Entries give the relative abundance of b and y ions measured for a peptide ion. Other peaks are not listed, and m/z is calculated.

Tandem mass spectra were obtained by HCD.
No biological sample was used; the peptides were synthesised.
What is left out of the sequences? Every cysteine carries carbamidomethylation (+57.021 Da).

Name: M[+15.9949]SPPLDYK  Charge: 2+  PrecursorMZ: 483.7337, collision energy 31
[147.113 13] <y1>
[235.075 30] <b2>
[310.176 52] <y2>
[318.174 3] <y5(2+)>
[332.127 3] <b3>
[366.700 20] <y6(2+)>
[425.203 8] <y3>
[538.287 6] <y4>
[635.340 57] <y5>
[657.291 1] <b6>
[732.393 100] <y6>
[819.425 9] <y7>

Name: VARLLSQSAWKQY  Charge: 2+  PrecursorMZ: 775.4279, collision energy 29
[171.113 1] <b2>
[182.081 3] <y1>
[310.140 27] <y2>
[327.214 6] <b3>
[384.740 1] <b7(2+)>
[428.256 3] <b8(2+)>
[438.235 32] <y3>
[440.298 3] <b4>
[463.775 2] <b9(2+)>
[553.382 12] <b5>
[556.814 7] <b10(2+)>
[620.862 5] <b11(2+)>
[624.314 8] <y4>
[640.414 4] <b6>
[684.891 100] <b12(2+)>
[690.375 1] <y11(2+)>
[695.351 2] <y5>
[725.894 1] <y12(2+)>
[768.473 11] <b7>
[782.383 3] <y6>
[855.505 9] <b8>
[926.542 58] <b9>
[997.474 3] <y8>
[1110.558 1] <y9>
[1112.621 67] <b10>
[1240.716 48] <b11>

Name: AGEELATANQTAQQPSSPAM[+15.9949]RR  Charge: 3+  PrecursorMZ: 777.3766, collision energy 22
[129.066 4] <b2>
[258.108 10] <b3>
[367.192 2] <y6(2+)>
[387.151 15] <b4>
[459.235 9] <y8(2+)>
[500.235 22] <b5>
[523.264 3] <y9(2+)>
[571.272 19] <b6>
[587.293 3] <y10(2+)>
[622.812 2] <y11(2+)>
[672.320 8] <b7>
[673.336 9] <y12(2+)>
[737.365 5] <y13(2+)>
[743.357 6] <b8>
[794.386 26] <y14(2+)>
[829.905 36] <y15(2+)>
[880.429 68] <y16(2+)>
[915.947 100] <y17(2+)>
[917.462 9] <y8>
[972.489 32] <y18(2+)>
[1037.011 16] <y19(2+)>

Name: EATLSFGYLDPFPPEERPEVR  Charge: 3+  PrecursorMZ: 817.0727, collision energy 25
[175.119 5] <y1>
[274.187 4] <y2>
[302.135 47] <b3>
[415.219 14] <b4>
[502.251 8] <b5>
[506.265 4] <y8(2+)>
[554.791 18] <y9(2+)>
[628.325 3] <y10(2+)>
[649.319 5] <b6>
[656.384 3] <y5>
[676.852 100] <y11(2+)>
[706.341 3] <b7>
[734.365 20] <y12(2+)>
[790.907 25] <y13(2+)>
[872.439 20] <y14(2+)>
[900.949 74] <y15(2+)>
[974.484 46] <y16(2+)>
[975.468 29] <b17(2+)>
[1011.522 4] <y8>
[1018.000 80] <y17(2+)>
[1074.542 20] <y18(2+)>
[1097.515 4] <b10>

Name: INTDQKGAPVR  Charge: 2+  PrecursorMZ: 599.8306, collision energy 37
[175.119 29] <y1>
[228.134 28] <b2>
[314.200 4] <y6(2+)>
[371.240 27] <y3>
[378.230 9] <y7(2+)>
[435.743 6] <y8(2+)>
[442.277 9] <y4>
[444.209 4] <b4>
[486.267 17] <y9(2+)>
[499.299 100] <y5>
[543.289 23] <y10(2+)>
[627.394 41] <y6>
[755.452 39] <y7>
[870.479 27] <y8>
[971.527 37] <y9>
[1085.570 15] <y10>

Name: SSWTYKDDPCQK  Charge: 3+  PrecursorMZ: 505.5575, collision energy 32
[147.113 14] <y1>
[175.071 26] <b2>
[266.631 5] <y4(2+)>
[275.171 9] <y2>
[435.202 11] <y3>
[445.705 16] <y7(2+)>
[527.237 14] <y8(2+)>
[532.255 100] <y4>
[577.761 32] <y9(2+)>
[647.282 9] <y5>
[670.801 16] <y10(2+)>
[714.317 5] <y11(2+)>
[762.309 24] <y6>
[890.404 23] <y7>
[1053.467 10] <y8>
[1154.515 4] <y9>